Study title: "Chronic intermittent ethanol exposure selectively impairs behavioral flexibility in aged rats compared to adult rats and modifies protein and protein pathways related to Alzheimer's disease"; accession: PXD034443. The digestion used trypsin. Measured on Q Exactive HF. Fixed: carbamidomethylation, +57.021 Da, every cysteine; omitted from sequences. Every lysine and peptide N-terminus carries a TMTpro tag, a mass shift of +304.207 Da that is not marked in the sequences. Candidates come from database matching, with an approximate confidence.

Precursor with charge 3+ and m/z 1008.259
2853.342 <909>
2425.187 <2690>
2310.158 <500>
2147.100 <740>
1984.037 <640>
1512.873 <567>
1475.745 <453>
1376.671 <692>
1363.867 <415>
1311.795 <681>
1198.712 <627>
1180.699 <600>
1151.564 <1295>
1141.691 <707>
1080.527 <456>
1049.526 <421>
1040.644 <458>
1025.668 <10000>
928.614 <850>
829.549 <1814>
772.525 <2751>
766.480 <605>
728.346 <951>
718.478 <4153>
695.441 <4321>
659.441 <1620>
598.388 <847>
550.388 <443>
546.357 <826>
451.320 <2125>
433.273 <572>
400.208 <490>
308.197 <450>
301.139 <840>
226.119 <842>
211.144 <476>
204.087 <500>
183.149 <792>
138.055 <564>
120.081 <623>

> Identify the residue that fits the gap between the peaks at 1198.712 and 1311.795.
The gap is 113.083, which matches leucine or isoleucine (L/I), residue mass 113.084.

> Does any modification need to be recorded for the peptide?
Yes (oxidation on M14).

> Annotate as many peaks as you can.
m/z 718.478: y4
m/z 928.614: y6
m/z 1025.668: y7
m/z 1363.867: y11
m/z 433.273: b1
m/z 546.357: b2
m/z 659.441: b3
m/z 772.525: b4
m/z 829.549: b5
m/z 1040.644: b7
m/z 1141.691: b8
m/z 1198.712: b9
m/z 1311.795: b10
m/z 1512.873: b13
m/z 1180.699: b9-H2O
m/z 183.149: LP-CO internal
m/z 211.144: LP internal
m/z 226.119: PGA internal
m/z 308.197: LPP internal

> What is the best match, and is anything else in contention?
QILLGPNTGLSGGM(+15.99)PGALPPLPGKI
Chance of being right: 99%

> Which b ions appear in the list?
b1, b2, b3, b4, b5, b7, b8, b9, b10 and b13.

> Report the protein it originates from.
Mitochondrial import receptor subunit TOM22 homolog (Tomm22, Q75Q41), residues 118 to 142.

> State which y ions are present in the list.
y4, y6, y7 and y11.